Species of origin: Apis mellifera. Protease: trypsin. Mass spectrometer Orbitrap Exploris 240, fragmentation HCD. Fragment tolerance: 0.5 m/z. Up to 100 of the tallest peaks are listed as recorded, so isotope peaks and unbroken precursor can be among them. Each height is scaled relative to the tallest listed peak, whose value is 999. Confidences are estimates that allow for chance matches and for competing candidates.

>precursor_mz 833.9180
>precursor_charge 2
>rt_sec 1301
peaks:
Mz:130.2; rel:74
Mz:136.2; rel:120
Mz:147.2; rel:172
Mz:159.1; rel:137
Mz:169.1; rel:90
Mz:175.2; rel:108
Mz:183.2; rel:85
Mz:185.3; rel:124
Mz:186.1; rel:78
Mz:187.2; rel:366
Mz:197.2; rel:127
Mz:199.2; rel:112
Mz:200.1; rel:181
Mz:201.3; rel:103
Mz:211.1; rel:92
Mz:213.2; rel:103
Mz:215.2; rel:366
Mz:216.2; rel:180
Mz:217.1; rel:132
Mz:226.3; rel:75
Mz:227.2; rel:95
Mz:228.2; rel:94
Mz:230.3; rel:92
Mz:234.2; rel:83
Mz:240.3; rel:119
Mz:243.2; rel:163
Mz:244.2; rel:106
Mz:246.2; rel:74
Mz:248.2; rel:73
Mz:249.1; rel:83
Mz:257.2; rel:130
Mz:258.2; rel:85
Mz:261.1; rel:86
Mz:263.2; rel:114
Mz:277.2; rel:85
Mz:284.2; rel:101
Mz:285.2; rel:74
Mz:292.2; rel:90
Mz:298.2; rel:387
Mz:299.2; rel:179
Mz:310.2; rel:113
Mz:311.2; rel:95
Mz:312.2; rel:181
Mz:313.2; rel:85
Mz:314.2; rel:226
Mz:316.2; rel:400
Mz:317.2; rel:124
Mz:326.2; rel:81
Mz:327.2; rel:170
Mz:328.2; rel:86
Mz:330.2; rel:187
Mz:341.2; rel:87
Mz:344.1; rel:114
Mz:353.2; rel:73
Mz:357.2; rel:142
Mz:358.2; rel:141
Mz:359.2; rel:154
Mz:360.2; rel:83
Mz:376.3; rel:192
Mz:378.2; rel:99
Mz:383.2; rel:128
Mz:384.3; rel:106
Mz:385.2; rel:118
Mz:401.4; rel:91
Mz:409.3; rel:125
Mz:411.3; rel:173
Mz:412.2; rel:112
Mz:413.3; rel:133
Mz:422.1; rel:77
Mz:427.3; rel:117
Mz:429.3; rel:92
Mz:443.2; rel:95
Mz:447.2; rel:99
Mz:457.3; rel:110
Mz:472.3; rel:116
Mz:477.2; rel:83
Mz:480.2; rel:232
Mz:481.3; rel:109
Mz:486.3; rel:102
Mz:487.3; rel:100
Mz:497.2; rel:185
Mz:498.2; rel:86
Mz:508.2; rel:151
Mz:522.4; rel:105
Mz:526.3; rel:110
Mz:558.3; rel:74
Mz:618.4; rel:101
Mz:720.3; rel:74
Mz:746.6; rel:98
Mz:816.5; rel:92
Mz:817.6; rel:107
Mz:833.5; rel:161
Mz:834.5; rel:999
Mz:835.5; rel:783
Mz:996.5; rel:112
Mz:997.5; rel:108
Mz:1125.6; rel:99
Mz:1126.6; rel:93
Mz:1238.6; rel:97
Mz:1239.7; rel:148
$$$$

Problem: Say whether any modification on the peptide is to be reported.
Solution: No modification to report.

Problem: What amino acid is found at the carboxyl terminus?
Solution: Residue: lysine (K).

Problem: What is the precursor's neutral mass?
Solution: The value is 1665.821 Da, the product of (m/z − 1.00728) and 2.

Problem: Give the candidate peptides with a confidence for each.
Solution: VDTILEYSQNQQTK - near certain

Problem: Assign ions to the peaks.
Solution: 136.2 (Imm-Y) | 147.2 (y1) | 187.2 (a2) | 197.2 (b2-18) | 215.2 (b2) | 248.2 (y2) | 298.2 (b3-18) | 316.2 (b3) | 376.3 (y3) | 401.4 (a4) | 411.3 (b4-18) | 429.3 (b4) | 486.3 (y4-18) | 618.4 (y5) | 746.6 (y6) | 816.5 (b7-18 or y7-17) | 996.5 (y8) | 1125.6 (y9) | 1238.6 (y10)

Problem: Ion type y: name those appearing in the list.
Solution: y1, y2, y3, y5, y6, y8, y9 and y10.

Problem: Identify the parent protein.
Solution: Exportin-1 (413018, A0A7M7GZ26), residues 58 to 71.

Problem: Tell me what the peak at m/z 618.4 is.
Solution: Peak at m/z 618.4, assigned y5: the last 5 residues (NQQTK), charge 1+.

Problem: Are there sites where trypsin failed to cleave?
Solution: None.